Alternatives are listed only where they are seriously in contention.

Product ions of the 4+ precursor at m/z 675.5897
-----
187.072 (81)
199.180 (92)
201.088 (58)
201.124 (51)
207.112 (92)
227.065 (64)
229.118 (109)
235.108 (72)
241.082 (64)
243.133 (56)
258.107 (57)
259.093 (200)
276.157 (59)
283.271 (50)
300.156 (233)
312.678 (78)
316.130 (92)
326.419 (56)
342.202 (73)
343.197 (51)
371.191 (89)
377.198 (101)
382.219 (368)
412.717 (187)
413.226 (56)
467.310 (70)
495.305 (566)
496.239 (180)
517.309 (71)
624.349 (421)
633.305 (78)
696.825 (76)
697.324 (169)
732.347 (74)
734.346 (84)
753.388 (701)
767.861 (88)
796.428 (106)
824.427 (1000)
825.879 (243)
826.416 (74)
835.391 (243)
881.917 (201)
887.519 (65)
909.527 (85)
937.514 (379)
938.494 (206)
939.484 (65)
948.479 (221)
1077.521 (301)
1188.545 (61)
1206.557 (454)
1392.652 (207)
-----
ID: RGPALEEAILDAAWEELTTHGYEK
Reliability: confident, 99%
Other possibilities: none close
PTMs: none
Formula: C120H183N31O40
Intensity explained: 83%
Measured neutral mass: 2698.330 Da
Stretches of unproven order: R1-A4, L10-D11, G21-Y22, E23-K24
Matched peaks: internal DA 187.07, internal EA 201.09, internal LD-CO 201.12, internal LD 229.12, internal EE-H2O 241.08, internal LE 243.13, internal DAA 258.11, internal EE 259.09, y2 276.16, internal LDA 300.16, b6 2+ 312.68, internal WE 316.13, internal ILD 342.20, internal LDAA 371.19, b7 2+ 377.20, b4 382.22, b8 2+ 412.72, a5 467.31, b5 495.31, y4 496.24, b6 624.35, y5 633.31, y11 2+ 696.83, y12 2+ 732.35, y6 734.35, b7 753.39, y13 2+ 767.86, a8 796.43, b8 824.43, y7 835.39, y15 2+ 881.92, b9 937.51, y8 948.48, y9 1077.52, y10-H2O 1188.55, y10 1206.56, y11 1392.65

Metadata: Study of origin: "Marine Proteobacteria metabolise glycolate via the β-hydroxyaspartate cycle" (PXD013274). Origin (species): Paracoccus denitrificans PD1222. Experimental condition: strain: PD1222; material: cells; time: mid-exponential phase; extract: SDS lysate, tryptic peptides (SP3). Cleaved with trypsin. Instrument = Q Exactive.